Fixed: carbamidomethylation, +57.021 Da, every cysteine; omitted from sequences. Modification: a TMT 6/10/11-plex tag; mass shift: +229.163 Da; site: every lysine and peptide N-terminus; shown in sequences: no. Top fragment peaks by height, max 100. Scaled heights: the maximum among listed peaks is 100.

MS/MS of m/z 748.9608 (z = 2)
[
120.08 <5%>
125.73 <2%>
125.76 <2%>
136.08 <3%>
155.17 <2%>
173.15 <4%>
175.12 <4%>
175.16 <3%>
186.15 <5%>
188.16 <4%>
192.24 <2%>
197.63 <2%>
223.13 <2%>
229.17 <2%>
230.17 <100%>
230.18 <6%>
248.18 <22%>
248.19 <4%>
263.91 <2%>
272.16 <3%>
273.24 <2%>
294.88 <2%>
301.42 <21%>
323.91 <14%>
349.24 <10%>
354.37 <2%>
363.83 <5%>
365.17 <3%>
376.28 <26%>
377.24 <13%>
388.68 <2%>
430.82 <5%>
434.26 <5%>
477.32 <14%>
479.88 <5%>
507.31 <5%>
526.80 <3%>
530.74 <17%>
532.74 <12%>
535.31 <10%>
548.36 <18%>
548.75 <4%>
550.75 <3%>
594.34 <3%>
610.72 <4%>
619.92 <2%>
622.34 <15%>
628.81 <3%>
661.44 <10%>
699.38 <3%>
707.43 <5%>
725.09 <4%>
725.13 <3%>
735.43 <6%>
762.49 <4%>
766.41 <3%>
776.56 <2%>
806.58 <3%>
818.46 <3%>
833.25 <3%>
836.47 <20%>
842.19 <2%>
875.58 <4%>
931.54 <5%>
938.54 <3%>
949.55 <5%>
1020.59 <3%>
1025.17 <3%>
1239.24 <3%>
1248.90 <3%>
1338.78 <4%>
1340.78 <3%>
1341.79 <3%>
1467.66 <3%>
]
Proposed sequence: FGTSLTLATK
Confidence: 99%
Not ruled out: none in contention
Modifications: only the fixed ones
Chemical formula: C63[13C]8H119N13[15N]2O19
Calculated monoisotopic mass: 1495.9016 Da
Precursor error: +3.7 ppm
Share of listed intensity explained: 55%
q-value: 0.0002
Protein match: Kinase (Itpkb, B2RXC2)
Protein positions: 291-300
Observed mass: 1495.907 Da
Labelled peaks:
  376.28 y1
  477.32 y2
  548.36 y3
  661.44 y4
  762.49 y5
  875.58 y6
  377.24 b1
  434.26 b2
  535.31 b3
  622.34 b4
  735.43 b5
  836.47 b6
  949.55 b7
  1020.59 b8
  818.46 b6-H2O
  931.54 b7-H2O
  349.24 a1
  507.31 a3
  594.34 a4
  707.43 a5
  120.08 F immonium
  230.17 intact tag

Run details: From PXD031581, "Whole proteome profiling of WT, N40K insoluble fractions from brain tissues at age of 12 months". The biological material was derived from Mus musculus. Conditions of this sample: run type: fraction series; material: hippocampus; time: 12 months of age; extract: RIPA-insoluble fraction (8 M urea, 2% SDS); tmt mix: wild type and N40K transgenic; fraction: 35. Digestion of the proteins employed trypsin. Instrument: Q Exactive HF (fragmentation by HCD).